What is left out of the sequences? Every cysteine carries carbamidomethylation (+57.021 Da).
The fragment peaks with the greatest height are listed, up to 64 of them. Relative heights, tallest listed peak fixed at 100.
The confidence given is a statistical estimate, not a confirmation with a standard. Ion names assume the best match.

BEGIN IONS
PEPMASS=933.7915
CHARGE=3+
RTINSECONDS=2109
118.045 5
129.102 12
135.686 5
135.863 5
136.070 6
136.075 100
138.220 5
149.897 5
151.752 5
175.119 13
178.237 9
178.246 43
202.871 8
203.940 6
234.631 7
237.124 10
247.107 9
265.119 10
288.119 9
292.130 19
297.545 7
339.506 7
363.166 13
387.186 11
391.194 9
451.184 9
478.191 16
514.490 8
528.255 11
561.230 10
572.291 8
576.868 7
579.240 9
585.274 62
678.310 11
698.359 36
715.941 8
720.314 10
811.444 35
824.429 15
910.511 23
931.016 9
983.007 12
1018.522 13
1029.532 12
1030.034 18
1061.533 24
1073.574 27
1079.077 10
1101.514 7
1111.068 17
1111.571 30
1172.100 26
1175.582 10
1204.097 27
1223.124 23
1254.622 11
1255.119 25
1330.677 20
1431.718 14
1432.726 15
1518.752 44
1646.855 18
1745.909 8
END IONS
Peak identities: {"175.119": "y1", "391.194": "y3", "528.255": "y4", "585.274": "y5", "698.359": "y6", "811.444": "y7", "910.511": "y8", "1073.574": "y9", "1330.677": "y12", "1431.718": "y13", "1518.752": "y14", "1646.855": "y15", "1745.909": "y16", "1061.533": "y20 2+", "1111.068": "y21 2+", "1175.582": "y22 2+", "1204.097": "y23 2+", "1254.622": "y24 2+", "292.130": "b3", "579.240": "b6", "678.310": "b7", "1029.532": "y20-CH4SO 2+", "1172.100": "y23-CH4SO 2+", "561.230": "b6-H2O", "237.124": "internal YT-CO", "247.107": "internal YT-H2O", "265.119": "internal YT", "288.119": "internal TGE", "387.186": "internal TGEV", "451.184": "internal YTGE", "136.075": "Y immonium", "1030.034": "y20-CH4SO 2+ isotope", "1111.571": "y21 2+ isotope", "1255.119": "y24 2+ isotope", "1432.726": "y13 isotope"}
Plausible peptides:
1) GAYTGEVSAAM(ox)VKSTGAEYVILGHSER (very high)
PTMs: oxidation on M11; Intensity explained: 72%; Cleavages seen: 18 of 26; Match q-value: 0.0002; Organism: Prevotella intermedia; Observed mass: 2798.353 Da; Order not shown by the fragments: G1-Y3, S8-M11, G16-E18, S25-E26

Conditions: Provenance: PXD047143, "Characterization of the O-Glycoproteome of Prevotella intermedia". The biological material was derived from Prevotella intermedia ATCC 25611 = DSM 20706. Recorded for this sample: strain: ATCC 25611. The proteins had been digested by trypsin. The instrument was Orbitrap Fusion Lumos, and the fragmentation method was HCD.